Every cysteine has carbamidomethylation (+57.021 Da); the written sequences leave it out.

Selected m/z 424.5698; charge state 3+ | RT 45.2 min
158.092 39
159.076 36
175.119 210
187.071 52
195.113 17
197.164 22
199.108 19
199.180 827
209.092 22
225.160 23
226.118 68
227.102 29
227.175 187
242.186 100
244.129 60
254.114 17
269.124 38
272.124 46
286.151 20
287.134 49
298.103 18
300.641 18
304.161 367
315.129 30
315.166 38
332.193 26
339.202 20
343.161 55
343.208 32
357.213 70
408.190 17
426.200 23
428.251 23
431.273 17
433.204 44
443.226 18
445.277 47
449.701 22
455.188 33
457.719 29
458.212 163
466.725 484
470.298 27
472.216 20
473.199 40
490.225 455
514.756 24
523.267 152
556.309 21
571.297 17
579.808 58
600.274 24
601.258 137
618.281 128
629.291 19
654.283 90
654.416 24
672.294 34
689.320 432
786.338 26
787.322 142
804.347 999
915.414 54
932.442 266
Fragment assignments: 804.35 y7, 199.18 a2, 466.73 y8^2+, 490.23 y4, 689.32 y6, 304.16 y2, 932.44 y8, 175.12 y1, 227.18 b2, 458.21 y8-NH3^2+, 523.27 y9^2+, 787.32 y7-NH3, 601.26 y5-NH3, 618.28 y5, 242.19 internal IK, 357.21 internal IKD, 244.13 internal KD, 579.81 y10^2+, 915.41 y8-NH3, 187.07 internal DA, 287.13 y2-NH3, 433.20 y3, 473.20 y4-NH3, 158.09 y1-NH3, 315.17 internal KDA, 159.08 internal DA-CO, 672.29 y6-NH3, 315.13 internal DAQ, 457.72 y8-H2O^2+, 470.30 internal LIKD, 786.34 y7-H2O, 600.27 y5-H2O, 654.42 b6, 514.76 y9-NH3^2+, 428.25 internal IKDA, 286.15 y2-H2O, 472.22 y4-H2O, 300.64 y5-H2O^2+, 443.23 internal KDAQ, 571.30 y10-NH3^2+
Candidates, best first:
#1 LLIKDAQGEER - 0.99
Precursor error: -0.4 ppm | Intensity explained: 89% | Bonds covered: 10 of 10 | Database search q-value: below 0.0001 | Protein match: DNA-directed RNA polymerase subunit beta' (rpoC, Q5LMQ6) | Protein positions: 978-988 | Organism: Ruegeria pomeroyi | Measured neutral mass: 1270.688 Da

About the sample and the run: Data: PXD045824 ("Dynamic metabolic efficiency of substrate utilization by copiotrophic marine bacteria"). The study covers Alteromonas macleodii and Ruegeria pomeroyi DSS-3. Sample details: strain: DSS-3; material: cells; medium: glucose + acetate. Digestion: trypsin. MS used: Orbitrap Fusion.